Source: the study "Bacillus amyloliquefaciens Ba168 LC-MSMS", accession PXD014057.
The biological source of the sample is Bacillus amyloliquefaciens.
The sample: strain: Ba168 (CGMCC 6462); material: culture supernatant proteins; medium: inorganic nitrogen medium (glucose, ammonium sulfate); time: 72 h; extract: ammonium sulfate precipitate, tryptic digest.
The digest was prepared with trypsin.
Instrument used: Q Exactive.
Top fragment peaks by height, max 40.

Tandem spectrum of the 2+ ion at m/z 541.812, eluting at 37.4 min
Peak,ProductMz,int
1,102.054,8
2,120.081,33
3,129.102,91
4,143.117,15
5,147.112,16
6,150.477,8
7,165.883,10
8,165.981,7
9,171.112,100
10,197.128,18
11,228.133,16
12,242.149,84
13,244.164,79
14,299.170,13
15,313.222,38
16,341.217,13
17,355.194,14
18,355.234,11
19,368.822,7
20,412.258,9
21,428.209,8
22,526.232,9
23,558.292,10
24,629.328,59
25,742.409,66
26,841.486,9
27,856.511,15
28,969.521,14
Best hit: LGAVLANAEPK [0.99]
Matched intensity: 84%; Bond coverage: 8 of 10
Peaks accounted for: 171.112 b(2), 129.102 y(1)-H2O, 242.149 b(3), 244.164 y(2), 742.409 y(7), 629.328 y(6), 313.222 a(4), 228.133 internal GAV, 147.112 y(1), 143.117 a(2), 355.194 y(3)-H2O, 969.521 y(10), 341.217 b(4), 299.170 internal LAN, 355.234 internal AVLA, 558.292 y(5), 841.486 y(8), 102.054 E immonium